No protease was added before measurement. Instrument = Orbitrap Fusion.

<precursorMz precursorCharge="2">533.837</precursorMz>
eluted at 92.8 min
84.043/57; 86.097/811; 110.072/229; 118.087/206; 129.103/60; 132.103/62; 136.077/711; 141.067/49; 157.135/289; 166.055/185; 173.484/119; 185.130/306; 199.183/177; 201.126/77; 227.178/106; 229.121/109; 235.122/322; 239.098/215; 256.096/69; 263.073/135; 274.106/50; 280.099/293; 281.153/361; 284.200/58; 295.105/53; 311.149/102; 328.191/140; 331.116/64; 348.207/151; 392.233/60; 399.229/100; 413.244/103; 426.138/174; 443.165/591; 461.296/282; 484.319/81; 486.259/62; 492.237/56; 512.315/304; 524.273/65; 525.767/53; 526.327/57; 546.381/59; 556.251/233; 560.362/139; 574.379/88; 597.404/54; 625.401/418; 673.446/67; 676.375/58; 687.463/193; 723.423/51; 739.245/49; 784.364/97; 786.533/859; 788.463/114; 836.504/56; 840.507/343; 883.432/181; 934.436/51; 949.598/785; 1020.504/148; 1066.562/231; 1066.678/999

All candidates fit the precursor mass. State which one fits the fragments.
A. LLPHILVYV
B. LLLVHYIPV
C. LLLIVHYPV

Best fit: A
Matched b and y ions: 9 for A, 4 for B and 4 for C.

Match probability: 99%
Peaks accounted for:
m/z 1066.678: precursor
m/z 786.533: b7
m/z 86.097: imm(L/I)
m/z 949.598: b8
m/z 136.077: imm(Y)
m/z 281.153: y2
m/z 840.507: y7
m/z 235.122: internal PH
m/z 461.296: b4
m/z 110.072: imm(H)
m/z 118.087: y1
m/z 687.463: b6
m/z 199.183: a2
m/z 348.207: internal LPH
m/z 560.362: internal PHILV
m/z 227.178: b2
m/z 574.379: b5
m/z 546.381: a5
m/z 723.423: internal PHILVY
Looks chimeric with: ALVDLIYNM[+15.9949]/2 at m/z 534.28, with y1 166.055, b2 185.130, y2 280.099, b3 284.200, b4 399.229, y3 443.165, b5 512.315, y4 556.251, b6 625.401, y6 784.364, b7 788.463, y7 883.432